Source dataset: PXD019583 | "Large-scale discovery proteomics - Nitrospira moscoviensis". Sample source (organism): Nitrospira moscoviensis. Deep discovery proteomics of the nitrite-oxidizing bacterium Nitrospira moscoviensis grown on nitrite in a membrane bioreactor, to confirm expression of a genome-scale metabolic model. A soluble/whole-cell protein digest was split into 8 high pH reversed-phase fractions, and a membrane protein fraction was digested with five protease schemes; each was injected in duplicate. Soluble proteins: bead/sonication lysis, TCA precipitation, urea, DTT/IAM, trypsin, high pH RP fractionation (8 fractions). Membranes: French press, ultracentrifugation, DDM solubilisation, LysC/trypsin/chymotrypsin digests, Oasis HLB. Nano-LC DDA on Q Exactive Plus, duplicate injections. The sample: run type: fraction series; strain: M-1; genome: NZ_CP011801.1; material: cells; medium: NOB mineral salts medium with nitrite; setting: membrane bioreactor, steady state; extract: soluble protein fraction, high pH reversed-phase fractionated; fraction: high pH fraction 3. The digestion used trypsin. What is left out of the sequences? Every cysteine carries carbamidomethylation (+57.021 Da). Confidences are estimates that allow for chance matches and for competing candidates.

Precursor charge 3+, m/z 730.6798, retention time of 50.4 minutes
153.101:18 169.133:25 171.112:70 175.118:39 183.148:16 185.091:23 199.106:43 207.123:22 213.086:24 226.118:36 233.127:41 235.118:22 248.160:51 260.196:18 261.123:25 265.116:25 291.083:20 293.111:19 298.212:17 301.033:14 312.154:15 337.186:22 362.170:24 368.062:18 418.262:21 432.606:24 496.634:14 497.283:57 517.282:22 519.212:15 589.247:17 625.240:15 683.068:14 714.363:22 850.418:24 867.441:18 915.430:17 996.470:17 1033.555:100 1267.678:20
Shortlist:
  TPYEETDSPHPLNQYGLTK [fairly high, 90%]
Modified residues: none | Molecular formula: C97H144N24O34 | Theoretical neutral mass: 2189.0277 Da | Bonds covered: 7 of 18 | Protein match: dTDP-4-dehydrorhamnose reductase (rfbD, A0A0K2GG00) | Location: 108-126 | Protein's organism: Nitrospira moscoviensis
Annotation: y9 (1033.555); a2 (171.112); y2 (248.160); b2 (199.106); b3 (362.170); y15++ (850.418); y9++ (517.282); y4 (418.262); y11 (1267.678); y17++ (996.470)